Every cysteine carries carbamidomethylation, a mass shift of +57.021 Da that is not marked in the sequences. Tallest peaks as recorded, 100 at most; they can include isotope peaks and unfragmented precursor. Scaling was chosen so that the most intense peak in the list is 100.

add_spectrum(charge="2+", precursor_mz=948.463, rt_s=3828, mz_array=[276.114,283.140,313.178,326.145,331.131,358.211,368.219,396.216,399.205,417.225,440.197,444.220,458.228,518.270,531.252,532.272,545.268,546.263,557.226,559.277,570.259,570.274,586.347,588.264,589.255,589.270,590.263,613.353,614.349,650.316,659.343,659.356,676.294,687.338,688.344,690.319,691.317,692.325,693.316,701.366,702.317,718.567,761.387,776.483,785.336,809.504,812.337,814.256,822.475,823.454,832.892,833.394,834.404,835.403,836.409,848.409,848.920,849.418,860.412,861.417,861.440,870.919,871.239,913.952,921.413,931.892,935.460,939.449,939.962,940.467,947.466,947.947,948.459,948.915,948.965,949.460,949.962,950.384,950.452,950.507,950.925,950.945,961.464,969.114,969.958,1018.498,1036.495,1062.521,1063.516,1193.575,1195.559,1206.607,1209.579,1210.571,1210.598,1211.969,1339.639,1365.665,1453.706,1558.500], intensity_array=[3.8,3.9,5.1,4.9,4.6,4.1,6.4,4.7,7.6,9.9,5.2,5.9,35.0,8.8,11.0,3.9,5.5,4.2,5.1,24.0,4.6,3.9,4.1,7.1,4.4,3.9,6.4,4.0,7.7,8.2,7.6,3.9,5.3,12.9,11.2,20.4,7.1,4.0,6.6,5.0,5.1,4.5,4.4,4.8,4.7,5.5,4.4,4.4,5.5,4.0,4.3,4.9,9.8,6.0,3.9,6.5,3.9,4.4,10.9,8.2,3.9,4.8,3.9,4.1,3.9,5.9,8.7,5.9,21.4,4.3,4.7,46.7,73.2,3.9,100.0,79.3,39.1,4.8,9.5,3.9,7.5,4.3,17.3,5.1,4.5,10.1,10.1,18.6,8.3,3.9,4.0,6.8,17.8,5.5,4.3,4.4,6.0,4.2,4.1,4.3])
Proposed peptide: AAGMLSGVFTTGIMTPGER [0.99]
Formula: C81H134N22O26S2
Calculated monoisotopic mass: 1894.9281 Da
Backbone bonds with an ion: 10 of 18
Precursor neutral mass: 1894.911 Da
Termini: one end was not made by the enzyme
Order taken from the database: A1-L5, G12-I13, P16-R19
Ions assigned: 458.228 is y4, 559.277 is y5, 690.319 is y6, 860.412 is y8, 961.464 is y9, 1062.521 is y10, 1209.579 is y11, 1365.665 is y13, 444.220 is b5, 531.252 is b6, 588.264 is b7, 687.338 is b8, 834.404 is b9, 935.460 is b10, 1036.495 is b11, 1206.607 is b13, 570.274 is b7-H2O, 1018.498 is b11-H2O, 659.343 is a8, 939.449 is precursor-H2O^2+, 939.962 is precursor-NH3^2+, 948.459 is precursor^2+, 589.270 is b7 iso1, 688.344 is b8 iso1, 691.317 is y6 iso1, 692.325 is y6 iso2, 835.403 is b9 iso1, 836.409 is b9 iso2, 861.417 is y8 iso1, 940.467 is precursor-NH3^2+ iso1, 948.965 is precursor^2+ iso1, 949.460 is precursor^2+ iso2, 949.962 is precursor^2+ iso3, 1063.516 is y10 iso1

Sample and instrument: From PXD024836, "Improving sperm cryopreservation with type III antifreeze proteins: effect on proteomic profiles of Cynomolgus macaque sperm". The sample: organism: Macaca fascicularis; material: sperm. Digest: trypsin. The spectra were recorded on timsTOF Pro.